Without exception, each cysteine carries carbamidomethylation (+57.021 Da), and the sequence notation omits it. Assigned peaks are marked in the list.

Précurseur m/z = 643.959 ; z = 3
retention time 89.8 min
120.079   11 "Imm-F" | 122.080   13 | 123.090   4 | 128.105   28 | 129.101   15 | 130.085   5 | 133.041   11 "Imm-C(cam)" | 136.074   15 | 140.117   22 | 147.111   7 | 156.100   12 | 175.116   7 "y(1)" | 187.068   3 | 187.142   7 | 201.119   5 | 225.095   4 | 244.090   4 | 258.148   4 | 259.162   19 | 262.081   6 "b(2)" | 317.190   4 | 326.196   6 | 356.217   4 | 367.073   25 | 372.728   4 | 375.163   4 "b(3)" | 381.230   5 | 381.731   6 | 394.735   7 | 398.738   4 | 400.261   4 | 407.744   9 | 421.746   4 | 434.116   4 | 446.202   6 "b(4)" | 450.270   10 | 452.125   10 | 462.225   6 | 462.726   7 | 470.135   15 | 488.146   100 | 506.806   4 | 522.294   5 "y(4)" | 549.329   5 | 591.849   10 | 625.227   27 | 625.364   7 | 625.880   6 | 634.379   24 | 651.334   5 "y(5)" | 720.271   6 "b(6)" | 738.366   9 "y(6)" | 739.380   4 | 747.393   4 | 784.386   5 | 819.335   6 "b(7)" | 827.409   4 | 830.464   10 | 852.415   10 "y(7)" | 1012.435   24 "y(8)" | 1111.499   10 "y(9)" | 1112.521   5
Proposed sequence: TCLACNVVCNSETVFR, probability 99%
Formula: C78H128N24O27S3; Theoretical neutral mass: 1928.8543 Da; Share of listed intensity explained: 19%

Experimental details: Recorded for this sample: organism: Nicotiana benthamiana. The protease used was trypsin. Acquired on Orbitrap Exploris 480 with HCD.